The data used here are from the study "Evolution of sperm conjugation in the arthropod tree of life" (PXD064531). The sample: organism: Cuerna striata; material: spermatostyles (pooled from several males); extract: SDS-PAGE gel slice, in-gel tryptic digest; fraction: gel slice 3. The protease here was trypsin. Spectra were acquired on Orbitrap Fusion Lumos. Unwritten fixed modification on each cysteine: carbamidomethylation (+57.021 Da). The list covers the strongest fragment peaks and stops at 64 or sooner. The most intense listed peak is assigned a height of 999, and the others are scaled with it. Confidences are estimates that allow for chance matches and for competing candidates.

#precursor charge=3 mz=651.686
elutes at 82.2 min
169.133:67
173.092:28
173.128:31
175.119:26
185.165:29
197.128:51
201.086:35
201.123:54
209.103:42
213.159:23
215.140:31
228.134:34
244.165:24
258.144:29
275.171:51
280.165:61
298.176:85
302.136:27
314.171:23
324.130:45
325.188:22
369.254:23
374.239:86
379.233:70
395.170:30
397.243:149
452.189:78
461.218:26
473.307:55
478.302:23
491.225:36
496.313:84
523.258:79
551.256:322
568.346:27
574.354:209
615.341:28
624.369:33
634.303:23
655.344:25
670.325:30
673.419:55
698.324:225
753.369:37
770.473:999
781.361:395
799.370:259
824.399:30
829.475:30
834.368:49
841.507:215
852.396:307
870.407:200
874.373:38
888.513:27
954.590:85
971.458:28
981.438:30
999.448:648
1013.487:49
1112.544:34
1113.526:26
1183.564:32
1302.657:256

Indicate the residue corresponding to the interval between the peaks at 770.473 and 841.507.
Observed 71.034, residue mass 71.037, matched to alanine (A).

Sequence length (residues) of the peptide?
Length: 19 residues.

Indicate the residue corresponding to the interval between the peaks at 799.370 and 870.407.
The separation is 71.037, consistent with alanine (A) at residue mass 71.037.

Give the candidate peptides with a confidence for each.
{"AHDAGVFTAELAPVTVVQK": "99%"}

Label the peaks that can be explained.
770.473 -> y7; 999.448 -> b10; 781.361 -> b8-H2O; 551.256 -> b6; 852.396 -> b9-H2O; 799.370 -> b8; 698.324 -> b7; 841.507 -> y8; 574.354 -> y5; 870.407 -> b9; 397.243 -> int PVTV; 374.239 -> y3; 954.590 -> y9; 298.176 -> int PVT; 496.313 -> int PVTVV; 523.258 -> a6; 452.189 -> b5; 169.133 -> int PV-CO; 280.165 -> int PVT-H2O; 673.419 -> y6; 473.307 -> y4; 201.123 -> int VT; 275.171 -> y2; 197.128 -> int PV; 324.130 -> b3; 209.103 -> b2; 491.225 -> b10-H2O 2+; 201.086 -> int AE; 228.134 -> int VQ; 1112.544 -> b11; 624.369 -> int PVTVVQ; 1183.564 -> b12; 173.128 -> int VT-CO; 981.438 -> b10-H2O; 395.170 -> b4; 670.325 -> a7; 258.144 -> y2-NH3; 173.092 -> int TA; 971.458 -> a10; 302.136 -> int TAE; 314.171 -> int AEL

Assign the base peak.
You are looking at y7 at m/z 770.473, which corresponds to the last 7 residues (PVTVVQK), charge 1+.

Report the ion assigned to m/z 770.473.
The ion y7 accounts for m/z 770.473: the last 7 residues (PVTVVQK), charge 1+.